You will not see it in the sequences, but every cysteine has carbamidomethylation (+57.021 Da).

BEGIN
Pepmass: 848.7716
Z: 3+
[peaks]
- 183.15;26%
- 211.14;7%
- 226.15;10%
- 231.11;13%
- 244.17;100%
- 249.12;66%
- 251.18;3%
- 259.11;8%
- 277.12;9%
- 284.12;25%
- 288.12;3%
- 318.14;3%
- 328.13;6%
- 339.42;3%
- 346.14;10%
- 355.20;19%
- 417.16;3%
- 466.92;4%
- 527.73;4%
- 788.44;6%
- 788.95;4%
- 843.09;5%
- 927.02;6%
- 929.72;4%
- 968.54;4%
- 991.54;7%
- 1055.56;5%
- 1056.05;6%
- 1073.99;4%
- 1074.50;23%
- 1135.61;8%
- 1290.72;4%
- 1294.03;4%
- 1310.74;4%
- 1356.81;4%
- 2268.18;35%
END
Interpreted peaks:
mz,ion
226.15,y(2)-H2O
244.17,y(2)
249.12,a(2)
259.11,b(2)-H2O
277.12,b(2)
288.12,int SAE
346.14,b(3)-H2O
355.20,y(3)-H2O
417.16,int SAEE
788.44,y(13)²⁺
843.09,prec-NH3³⁺
1055.56,y(17)²⁺
2268.18,y(19)
Putative IDs:
1. EFSAEEYIHQVLERIEVVEPK [0.90]
Error: +0.9 ppm
Share of listed intensity explained: 61%
Cleavages seen: 4 of 20
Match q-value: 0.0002
Protein's organism: Nitrososphaera viennensis
Neutral mass: 2543.293 Da
Residues the ladder does not order: E1-F2, S3-A4, E5-I8, H9-E19, P20-K21

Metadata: The sample originates from Nitrososphaera viennensis EN76. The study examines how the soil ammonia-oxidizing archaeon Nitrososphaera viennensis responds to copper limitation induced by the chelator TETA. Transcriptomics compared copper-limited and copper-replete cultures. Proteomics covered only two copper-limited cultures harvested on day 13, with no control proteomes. Sample details: strain: EN76; material: cells; treatment: copper limitation (TETA chelator); time: 13 days; extract: TRIzol protein extract. Proteins were cut into peptides with trypsin. Note that the instrument was Q Exactive Plus. Fragments with a clear isotope pattern were recalculated as singly charged ions.